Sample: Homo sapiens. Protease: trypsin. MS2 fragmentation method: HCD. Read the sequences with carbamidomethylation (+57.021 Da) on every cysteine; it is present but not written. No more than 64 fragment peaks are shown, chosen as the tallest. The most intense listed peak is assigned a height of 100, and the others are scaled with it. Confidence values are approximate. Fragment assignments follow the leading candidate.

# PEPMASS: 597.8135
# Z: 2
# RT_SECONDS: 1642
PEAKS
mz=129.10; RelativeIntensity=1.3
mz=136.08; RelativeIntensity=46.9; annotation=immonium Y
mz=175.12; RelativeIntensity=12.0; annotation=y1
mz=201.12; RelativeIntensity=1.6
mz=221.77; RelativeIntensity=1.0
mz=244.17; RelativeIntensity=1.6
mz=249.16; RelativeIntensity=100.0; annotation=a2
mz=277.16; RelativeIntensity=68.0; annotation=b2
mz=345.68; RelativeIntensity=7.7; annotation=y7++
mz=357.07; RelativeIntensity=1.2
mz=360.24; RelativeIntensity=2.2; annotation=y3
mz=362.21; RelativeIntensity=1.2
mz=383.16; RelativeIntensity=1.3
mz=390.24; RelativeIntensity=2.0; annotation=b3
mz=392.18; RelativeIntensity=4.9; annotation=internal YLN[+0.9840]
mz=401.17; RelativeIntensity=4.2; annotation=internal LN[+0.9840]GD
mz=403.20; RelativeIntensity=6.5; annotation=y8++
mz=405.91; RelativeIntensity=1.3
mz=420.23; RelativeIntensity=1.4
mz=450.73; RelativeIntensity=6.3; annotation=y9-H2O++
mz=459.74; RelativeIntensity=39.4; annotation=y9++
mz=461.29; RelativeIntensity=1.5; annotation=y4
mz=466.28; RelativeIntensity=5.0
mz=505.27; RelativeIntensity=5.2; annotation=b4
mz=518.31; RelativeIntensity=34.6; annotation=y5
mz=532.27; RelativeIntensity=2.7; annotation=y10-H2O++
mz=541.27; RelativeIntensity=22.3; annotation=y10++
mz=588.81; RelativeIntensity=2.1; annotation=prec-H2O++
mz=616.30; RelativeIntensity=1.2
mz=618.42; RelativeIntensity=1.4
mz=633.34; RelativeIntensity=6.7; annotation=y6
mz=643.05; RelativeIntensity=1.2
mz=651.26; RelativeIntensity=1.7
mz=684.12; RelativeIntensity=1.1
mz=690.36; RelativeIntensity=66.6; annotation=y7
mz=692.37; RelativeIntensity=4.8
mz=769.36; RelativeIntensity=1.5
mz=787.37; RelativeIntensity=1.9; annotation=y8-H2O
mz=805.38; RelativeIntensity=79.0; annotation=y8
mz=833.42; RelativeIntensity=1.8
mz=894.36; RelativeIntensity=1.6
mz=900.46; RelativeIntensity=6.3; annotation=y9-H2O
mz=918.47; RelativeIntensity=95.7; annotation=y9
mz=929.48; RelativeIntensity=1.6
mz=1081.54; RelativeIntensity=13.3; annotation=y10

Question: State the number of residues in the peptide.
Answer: Residues: 11.

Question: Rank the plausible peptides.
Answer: LYLN[+0.9840]GDGTGKR (confidence 0.99)